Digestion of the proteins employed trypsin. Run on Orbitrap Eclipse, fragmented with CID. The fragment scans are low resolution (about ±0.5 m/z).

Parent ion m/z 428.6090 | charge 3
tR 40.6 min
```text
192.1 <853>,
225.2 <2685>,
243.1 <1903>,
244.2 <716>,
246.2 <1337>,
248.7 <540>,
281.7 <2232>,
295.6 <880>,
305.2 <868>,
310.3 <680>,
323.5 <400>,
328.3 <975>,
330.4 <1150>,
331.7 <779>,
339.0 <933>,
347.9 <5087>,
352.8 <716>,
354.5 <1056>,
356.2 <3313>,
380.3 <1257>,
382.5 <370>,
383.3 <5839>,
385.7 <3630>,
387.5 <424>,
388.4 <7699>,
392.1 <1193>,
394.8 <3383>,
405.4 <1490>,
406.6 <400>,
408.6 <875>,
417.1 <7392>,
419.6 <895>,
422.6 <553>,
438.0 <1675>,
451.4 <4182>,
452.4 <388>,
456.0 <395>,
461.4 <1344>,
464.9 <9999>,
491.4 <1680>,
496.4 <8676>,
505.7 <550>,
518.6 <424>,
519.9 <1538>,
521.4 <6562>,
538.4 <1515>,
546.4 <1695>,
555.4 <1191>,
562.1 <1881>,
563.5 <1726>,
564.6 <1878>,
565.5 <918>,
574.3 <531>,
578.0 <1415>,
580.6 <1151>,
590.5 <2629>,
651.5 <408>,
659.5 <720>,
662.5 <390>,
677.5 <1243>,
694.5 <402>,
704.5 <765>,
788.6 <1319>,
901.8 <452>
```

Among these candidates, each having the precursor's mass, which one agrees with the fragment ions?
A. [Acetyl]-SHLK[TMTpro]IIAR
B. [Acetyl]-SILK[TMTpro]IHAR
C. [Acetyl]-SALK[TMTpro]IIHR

Option B. b and y ions with a match: 7 for A, 16 for B and 3 for C.

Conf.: almost certain
Fragment matches:
y(3)^2+: 192.1
b(2)-H2O: 225.2
b(2): 243.1
y(2): 246.2
y(4)^2+: 248.7
a(3): 328.3
b(3): 356.2
y(3): 383.3
y(7)^3+ or b(4)-H2O^2+: 385.7
b(4)^2+: 394.8
b(5)^2+: 451.4
y(5)^2+: 464.9
y(4): 496.4
b(6)^2+: 519.9
y(6)^2+: 521.4
b(7)-H2O^2+: 546.4
b(7)^2+: 555.4
y(7)^2+: 578.0
b(4): 788.6
b(5): 901.8